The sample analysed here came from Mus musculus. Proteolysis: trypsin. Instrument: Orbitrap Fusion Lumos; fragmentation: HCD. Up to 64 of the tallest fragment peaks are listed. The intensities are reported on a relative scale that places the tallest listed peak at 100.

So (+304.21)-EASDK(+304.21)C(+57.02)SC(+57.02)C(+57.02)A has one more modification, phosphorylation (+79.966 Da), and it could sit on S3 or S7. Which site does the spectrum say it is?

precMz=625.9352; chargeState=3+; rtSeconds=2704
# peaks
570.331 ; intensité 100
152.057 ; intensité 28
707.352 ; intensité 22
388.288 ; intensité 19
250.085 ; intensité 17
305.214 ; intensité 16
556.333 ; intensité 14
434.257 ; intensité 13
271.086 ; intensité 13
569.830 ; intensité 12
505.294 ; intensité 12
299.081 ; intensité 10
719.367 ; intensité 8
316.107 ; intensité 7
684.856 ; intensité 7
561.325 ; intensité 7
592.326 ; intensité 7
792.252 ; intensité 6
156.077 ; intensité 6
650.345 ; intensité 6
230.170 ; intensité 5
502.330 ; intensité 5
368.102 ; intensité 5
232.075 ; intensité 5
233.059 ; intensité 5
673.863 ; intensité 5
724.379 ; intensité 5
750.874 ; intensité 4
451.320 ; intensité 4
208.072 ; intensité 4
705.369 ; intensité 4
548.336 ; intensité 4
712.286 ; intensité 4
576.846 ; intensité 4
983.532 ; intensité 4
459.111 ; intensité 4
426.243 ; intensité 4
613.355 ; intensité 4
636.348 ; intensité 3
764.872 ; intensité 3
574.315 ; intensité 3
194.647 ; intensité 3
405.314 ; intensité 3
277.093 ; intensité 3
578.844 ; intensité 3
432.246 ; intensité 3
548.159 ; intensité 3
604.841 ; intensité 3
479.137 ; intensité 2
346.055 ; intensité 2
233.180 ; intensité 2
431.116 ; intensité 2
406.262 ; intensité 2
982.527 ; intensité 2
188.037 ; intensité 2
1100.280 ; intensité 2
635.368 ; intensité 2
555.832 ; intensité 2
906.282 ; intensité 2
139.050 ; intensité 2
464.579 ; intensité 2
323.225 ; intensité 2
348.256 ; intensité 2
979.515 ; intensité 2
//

The peptide is (+304.21)-EASDK(+304.21)C(+57.02)S(+79.97)C(+57.02)C(+57.02)A; the site is S7. S7, not S3, is consistent with b5²⁺ at 570.331, b3 at 592.326 and b4 at 707.352.

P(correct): 99%
Peaks accounted for: 232.075: y2-H2O, 250.085: y2, 305.214: intact tag, 406.262: a1, 434.257: b1, 479.137: y4-H3PO4, 505.294: b2, 548.336: internal-DK(+304.21), 561.325: b5-H2O²⁺, 570.331: b5²⁺, 574.315: b3-H2O, 592.326: b3, 635.368: internal-SDK(+304.21), 650.345: b6²⁺, 684.856: b7-H3PO4²⁺, 707.352: b4, 764.872: b8-H3PO4²⁺